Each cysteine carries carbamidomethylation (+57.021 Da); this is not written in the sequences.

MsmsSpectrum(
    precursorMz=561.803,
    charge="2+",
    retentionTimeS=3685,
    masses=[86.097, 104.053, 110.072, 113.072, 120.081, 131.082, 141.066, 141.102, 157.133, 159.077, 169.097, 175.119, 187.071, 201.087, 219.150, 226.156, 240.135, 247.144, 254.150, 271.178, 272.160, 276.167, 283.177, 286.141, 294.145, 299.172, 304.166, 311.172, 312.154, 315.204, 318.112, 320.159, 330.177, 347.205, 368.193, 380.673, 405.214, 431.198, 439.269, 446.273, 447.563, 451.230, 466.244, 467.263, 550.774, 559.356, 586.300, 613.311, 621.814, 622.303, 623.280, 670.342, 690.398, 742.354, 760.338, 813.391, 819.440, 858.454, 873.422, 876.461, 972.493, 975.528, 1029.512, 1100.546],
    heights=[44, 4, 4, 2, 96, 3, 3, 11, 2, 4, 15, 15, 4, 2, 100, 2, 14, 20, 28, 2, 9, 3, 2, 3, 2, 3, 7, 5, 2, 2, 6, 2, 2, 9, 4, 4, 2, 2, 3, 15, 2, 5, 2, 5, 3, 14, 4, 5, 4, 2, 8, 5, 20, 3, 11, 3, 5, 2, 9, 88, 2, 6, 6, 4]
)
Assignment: FVGEMIVATR 0.99
PTMs: none
Elemental formula: C50H83N13O14S
Calculated monoisotopic mass: 1121.5903 Da
Organism: Paracoccus denitrificans
Marked peaks: 86.097 (Imm-L/I) | 104.053 (Imm-M) | 120.081 (Imm-F) | 175.119 (y1) | 187.071 (int GE) | 219.150 (a2) | 247.144 (b2) | 271.178 (y5-H2O^2) | 276.167 (y2) | 286.141 (int VGE) | 304.166 (b3) | 318.112 (int GEM) | 330.177 (y3-NH3) | 347.205 (y3) | 431.198 (int GEMI) | 446.273 (y4) | 559.356 (y5) | 690.398 (y6) | 819.440 (y7) | 858.454 (y8-H2O) | 876.461 (y8) | 975.528 (y9)
Probable co-eluting peptide: GTLAPAAAGVIHGDFER/3 at m/z 561.29, with 159.077 (b2) | 272.160 (b3) | 451.230 (y3) | 623.280 (y5) | 760.338 (y6) | 873.422 (y7) | 972.493 (y8) | 1029.512 (y9) | 1100.546 (y10)

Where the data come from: Species of origin: Paracoccus denitrificans PD1222. Conditions of this sample: strain: PD1222; material: cells; time: mid-exponential phase; extract: SDS lysate, tryptic peptides (SP3). Proteins were proteolysed with trypsin. Mass spectrometer: Q Exactive.